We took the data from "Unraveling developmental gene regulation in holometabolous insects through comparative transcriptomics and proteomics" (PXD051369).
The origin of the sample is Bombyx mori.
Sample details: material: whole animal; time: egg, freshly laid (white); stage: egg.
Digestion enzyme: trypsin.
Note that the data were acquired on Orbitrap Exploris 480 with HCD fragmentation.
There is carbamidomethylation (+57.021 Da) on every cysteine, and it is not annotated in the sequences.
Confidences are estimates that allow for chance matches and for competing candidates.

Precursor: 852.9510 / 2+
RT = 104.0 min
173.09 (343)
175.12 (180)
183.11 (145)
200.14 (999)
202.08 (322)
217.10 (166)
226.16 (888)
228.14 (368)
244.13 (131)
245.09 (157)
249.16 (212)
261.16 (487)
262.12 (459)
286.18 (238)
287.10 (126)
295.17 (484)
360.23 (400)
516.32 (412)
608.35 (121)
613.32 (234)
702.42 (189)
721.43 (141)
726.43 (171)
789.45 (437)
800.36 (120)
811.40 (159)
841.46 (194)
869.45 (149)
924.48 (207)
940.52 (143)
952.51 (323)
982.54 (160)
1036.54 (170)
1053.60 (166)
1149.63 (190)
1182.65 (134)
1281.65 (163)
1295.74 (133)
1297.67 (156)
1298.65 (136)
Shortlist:
  FNPKPN[+0.9840]GILNSNLYI (confidence 80%)
Measured neutral mass: 1703.887 Da
Ion assignments: y2 (295.17), b2 (262.12), a8 (841.46), b9 (982.54), b2-NH3 (245.09), b12 (1297.67), b8 (869.45)